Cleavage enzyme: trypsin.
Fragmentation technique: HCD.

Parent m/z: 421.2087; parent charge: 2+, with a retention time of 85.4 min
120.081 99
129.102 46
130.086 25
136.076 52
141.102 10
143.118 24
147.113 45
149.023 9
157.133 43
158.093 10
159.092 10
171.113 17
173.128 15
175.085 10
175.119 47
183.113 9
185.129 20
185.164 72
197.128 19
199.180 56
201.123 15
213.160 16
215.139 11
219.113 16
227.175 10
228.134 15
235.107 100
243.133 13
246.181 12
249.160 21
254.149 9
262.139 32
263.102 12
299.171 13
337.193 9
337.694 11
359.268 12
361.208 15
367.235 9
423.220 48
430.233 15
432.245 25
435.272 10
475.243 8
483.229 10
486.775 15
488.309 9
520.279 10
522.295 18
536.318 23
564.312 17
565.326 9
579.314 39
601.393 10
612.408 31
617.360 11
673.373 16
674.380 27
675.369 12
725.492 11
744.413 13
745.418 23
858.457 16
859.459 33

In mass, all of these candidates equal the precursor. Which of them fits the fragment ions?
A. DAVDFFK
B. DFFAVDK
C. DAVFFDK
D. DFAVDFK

B, namely DFFAVDK.

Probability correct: 95%
Fragment matches: 120.081 -> Imm-F, 129.102 -> y1-H2O, 130.086 -> y1-NH3, 147.113 -> y1, 235.107 -> a2, 262.139 -> y2, 263.102 -> b2, 361.208 -> y3, 432.245 -> y4, 579.314 -> y5